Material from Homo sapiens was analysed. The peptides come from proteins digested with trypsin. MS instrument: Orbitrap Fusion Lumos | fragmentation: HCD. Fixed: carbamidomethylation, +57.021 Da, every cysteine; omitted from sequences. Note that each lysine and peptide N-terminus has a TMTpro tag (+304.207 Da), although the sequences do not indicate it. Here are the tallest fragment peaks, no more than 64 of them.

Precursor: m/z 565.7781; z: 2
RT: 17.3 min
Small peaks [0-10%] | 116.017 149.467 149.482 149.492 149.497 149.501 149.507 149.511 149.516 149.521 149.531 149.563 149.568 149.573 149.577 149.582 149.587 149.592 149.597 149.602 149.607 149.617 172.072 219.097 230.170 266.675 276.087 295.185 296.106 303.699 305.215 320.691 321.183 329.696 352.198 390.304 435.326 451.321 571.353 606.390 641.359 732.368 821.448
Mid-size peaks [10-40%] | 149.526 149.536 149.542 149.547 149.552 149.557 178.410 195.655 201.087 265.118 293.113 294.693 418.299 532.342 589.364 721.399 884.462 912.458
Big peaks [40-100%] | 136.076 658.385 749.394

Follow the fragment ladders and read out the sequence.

In neutral form, the 2+ precursor at m/z 565.7781 has a mass of 1129.542 Da.

b ions: N-terminus first, starting mass one proton (1.007):
b1 418.299: +417.292 = L/I with the terminal +304.21
b2 532.342: +114.043 = N
b3 589.364: +57.022 = G
b4 749.394: +160.030 = C(+57.02)
b5 912.458: +163.064 = Y
Last b ion to MH+ minus water: 200.08 = possibly A + E (order not shown)

Partial sequence: LNGCY[200.08]. L stands for leucine or isoleucine, which have the same mass.

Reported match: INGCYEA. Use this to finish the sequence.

EA weighs 200.080, for the gap of 200.08.
The whole peptide comes to 1129.540 Da, against 1129.542 measured.

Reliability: very likely, 95%
Ions assigned:
136.08: imm Y
749.39: b4
201.09: y2-H2O
418.30: b1
589.36: b3
721.40: a4
532.34: b2
293.11: int YE
884.46: a5
265.12: int YE-CO
912.46: b5
732.37: b4-NH3
172.07: int NG
390.30: a1
305.22: tag ion
571.35: b3-H2O
219.10: y2